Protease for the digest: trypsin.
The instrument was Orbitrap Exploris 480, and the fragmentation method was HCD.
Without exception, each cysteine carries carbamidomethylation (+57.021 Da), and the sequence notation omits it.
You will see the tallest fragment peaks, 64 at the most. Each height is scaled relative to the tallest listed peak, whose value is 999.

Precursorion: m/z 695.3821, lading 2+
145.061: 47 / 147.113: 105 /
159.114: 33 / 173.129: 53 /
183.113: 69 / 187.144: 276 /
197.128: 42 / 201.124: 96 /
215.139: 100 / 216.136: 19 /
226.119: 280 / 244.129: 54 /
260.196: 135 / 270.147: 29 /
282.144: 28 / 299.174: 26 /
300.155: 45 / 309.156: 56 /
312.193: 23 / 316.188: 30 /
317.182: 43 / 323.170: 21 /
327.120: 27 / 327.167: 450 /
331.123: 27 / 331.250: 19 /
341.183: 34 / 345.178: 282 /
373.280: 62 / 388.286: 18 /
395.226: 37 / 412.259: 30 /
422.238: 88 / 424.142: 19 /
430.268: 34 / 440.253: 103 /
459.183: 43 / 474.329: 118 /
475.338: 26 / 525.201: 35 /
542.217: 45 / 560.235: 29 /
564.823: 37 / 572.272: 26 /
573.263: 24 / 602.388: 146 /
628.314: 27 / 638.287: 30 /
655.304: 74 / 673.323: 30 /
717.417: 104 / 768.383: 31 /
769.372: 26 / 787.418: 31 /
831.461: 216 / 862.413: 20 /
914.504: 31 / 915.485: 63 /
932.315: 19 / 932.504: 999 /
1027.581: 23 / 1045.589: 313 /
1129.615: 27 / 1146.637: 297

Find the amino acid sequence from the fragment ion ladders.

From precursor m/z 695.3821 and charge 2+, the neutral mass comes to 1388.750 Da.

y series read C-terminus first; origin at water plus a proton (19.018):
y1 147.113: +128.095 = K
y2 260.196: +113.083 = L/I
y3 373.280: +113.084 = L/I
y4 474.329: +101.049 = T
y 602.388: +128.059 = a gap (could be Q, or A + G, in either order)
y 717.417: +115.029 = D
y 831.461: +114.044 = N
y 932.504: +101.043 = T
y 1045.589: +113.085 = L/I
y 1146.637: +101.048 = T
MH+ exceeds the last y ion by 243.12, corresponding to a gap (could be D + K, or G + W, or R + S, in either order)

Start at 1.007 (a proton) and follow the b series from the N-terminus:
b2 145.061: +144.054 = a gap (could be G + S, in either order)
b3 244.129: +99.068 = V
b4 345.178: +101.049 = T

So far the sequence reads [144.054]VTLTND[128.059]TLLK, with masses in place of the unread parts. L = Leu or Ile.

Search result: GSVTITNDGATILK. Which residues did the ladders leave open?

GS weighs 144.053, for the gap of 144.054.
GA weighs 128.059, for the gap of 128.059.
Whole peptide: calculated 1388.751 Da, measured 1388.750.

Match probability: 99%
Assignments: y9 at 932.504, b4-H2O at 327.167, y10 at 1045.589, y11 at 1146.637, b4 at 345.178, b3-H2O at 226.119, internal TI-CO at 187.144, y8 at 831.461, y6 at 602.388, y2 at 260.196, y4 at 474.329, y1 at 147.113, y7 at 717.417, b5-H2O at 440.253, internal TI at 215.139, internal VT at 201.124, internal VT-H2O at 183.113, y9-NH3 at 915.485, y3 at 373.280, b3 at 244.129, internal VT-CO at 173.129, b2 at 145.061, a4 at 317.182, internal TI-H2O at 197.128, internal TIT at 316.188, y11-NH3 at 1129.615, internal TND at 331.123, y10-H2O at 1027.581, a3 at 216.136